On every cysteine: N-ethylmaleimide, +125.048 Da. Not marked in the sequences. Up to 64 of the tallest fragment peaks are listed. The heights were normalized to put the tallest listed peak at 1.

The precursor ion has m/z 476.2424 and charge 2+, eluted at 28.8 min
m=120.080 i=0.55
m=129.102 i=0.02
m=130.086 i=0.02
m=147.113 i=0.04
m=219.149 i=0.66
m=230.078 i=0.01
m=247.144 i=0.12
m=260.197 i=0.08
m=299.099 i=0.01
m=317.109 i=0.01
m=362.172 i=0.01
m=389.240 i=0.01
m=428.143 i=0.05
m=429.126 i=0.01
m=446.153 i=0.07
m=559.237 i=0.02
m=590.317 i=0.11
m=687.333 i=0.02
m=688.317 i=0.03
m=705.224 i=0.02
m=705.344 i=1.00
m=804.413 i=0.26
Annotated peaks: y1+ = 147.113, y2+ = 260.197, y3+ = 389.240, y5+ = 590.317, y6+ = 705.344, y7+ = 804.413, b2+ = 247.144, b3+ = 362.172, y1-H2O+ = 129.102, y1-NH3+ = 130.086, y6-H2O+ = 687.333, y6-NH3+ = 688.317, a2+ = 219.149, internal-DN = 230.078, internal-DNS-H2O = 299.099, internal-DNS = 317.109, internal-DNSE = 446.153, imm F = 120.080
Proposed peptide: FVDNSEIK (prob. 0.99)
Modified residues: none; Chemical formula: C42H66N10O15; Precursor error: -0.7 ppm; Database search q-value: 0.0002; Observed mass: 950.470 Da

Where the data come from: Species in the dataset: Yarrowia lipolytica and Rhodotorula toruloides. Conditions of this sample: strain: IFO0880; material: cells; method: label-free data-dependent acquisition, Orbitrap Fusion Lumos. The sample was digested using trypsin. Peptide fragmentation: HCD.